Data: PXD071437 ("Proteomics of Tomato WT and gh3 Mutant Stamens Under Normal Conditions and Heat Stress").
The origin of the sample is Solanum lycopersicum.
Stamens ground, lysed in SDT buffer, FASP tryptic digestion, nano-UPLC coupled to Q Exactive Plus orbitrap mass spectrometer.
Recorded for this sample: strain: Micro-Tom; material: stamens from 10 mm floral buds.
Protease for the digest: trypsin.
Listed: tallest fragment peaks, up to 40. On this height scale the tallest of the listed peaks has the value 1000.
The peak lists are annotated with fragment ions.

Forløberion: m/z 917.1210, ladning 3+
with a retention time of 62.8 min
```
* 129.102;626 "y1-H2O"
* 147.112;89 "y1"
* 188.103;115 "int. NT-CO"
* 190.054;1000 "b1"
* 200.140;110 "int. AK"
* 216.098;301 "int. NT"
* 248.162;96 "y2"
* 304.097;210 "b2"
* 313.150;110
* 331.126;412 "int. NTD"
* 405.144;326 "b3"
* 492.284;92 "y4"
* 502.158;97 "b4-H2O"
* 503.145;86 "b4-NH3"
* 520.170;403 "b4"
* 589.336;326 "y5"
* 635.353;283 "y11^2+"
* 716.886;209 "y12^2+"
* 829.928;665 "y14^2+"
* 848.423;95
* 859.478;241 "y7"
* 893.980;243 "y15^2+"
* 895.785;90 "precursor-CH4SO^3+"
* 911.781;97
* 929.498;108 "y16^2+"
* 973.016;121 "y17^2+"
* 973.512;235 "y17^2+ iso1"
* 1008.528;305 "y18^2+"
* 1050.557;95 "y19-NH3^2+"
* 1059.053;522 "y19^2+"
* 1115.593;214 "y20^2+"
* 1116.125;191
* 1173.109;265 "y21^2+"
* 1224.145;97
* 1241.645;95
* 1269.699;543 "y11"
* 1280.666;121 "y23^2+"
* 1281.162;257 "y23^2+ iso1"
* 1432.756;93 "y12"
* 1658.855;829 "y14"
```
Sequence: (ac)-M(ox)NTDITASAKPEYPVVDRNPPFTK
Confidence in the match: secure, 99%
Monoisotopic mass: 2748.3429 Da; Precursor error: -0.6 ppm; Explained intensity: 93%; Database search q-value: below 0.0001; From protein: NADH-ubiquinone oxidoreductase 21kDa subunit N-terminal domain-containing protein (LOC101260659, A0A3Q7HFV9); Taxon: Solanum lycopersicum; Precursor neutral mass: 2748.341 Da; Residues the ladder does not order: P11-E12, P14-D17, R18-N19, P21-F22